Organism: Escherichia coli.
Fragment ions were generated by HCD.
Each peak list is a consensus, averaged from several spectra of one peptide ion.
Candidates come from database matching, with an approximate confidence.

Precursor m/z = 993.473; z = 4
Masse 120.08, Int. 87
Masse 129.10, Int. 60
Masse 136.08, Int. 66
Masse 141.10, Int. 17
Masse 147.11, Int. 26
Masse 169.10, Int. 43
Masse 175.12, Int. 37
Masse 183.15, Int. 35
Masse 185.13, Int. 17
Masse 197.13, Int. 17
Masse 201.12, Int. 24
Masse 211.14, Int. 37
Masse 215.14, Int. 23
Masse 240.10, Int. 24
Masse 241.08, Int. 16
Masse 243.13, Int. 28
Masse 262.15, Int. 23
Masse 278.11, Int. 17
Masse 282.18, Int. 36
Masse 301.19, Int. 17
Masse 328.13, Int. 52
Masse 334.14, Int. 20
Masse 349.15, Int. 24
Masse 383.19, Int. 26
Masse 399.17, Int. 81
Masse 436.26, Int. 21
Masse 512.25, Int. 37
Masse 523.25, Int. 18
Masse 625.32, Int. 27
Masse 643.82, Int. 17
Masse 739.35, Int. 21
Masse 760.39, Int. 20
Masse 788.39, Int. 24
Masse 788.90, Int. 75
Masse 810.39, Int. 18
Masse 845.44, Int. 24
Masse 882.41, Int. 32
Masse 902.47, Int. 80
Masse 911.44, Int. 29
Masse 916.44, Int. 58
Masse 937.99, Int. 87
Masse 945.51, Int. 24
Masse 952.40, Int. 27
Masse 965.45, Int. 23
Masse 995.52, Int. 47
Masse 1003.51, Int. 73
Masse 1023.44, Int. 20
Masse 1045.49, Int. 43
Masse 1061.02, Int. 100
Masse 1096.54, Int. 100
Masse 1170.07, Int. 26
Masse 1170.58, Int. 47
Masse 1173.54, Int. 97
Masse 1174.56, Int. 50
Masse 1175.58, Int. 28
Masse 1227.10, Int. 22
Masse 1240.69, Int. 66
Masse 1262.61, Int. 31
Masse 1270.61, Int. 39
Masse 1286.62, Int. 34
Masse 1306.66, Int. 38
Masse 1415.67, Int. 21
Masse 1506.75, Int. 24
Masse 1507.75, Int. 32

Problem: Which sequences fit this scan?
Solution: LPLGDEYQEQLESNFADM(ox)ANIGGRPGGAITAGC(cam)FLSR
P(correct): 0.95

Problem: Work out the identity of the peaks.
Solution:
175.12	y1
262.15	y2
739.35	y6
810.39	y7
911.44	y8
1306.66	y13
760.39	y15++
788.90	y16++
845.44	y17++
902.47	y18++
937.99	y19++
211.14	b2
625.32	b6
788.39	b7
916.44	b8
1045.49	b9
1173.54	b10
1286.62	b11
1415.67	b12
183.15	a2
334.14	internal FAD
349.15	internal SNF
383.19	internal PLGD
120.08	F immonium
136.08	Y immonium
1174.56	b10 M+1
1175.58	b10 M+2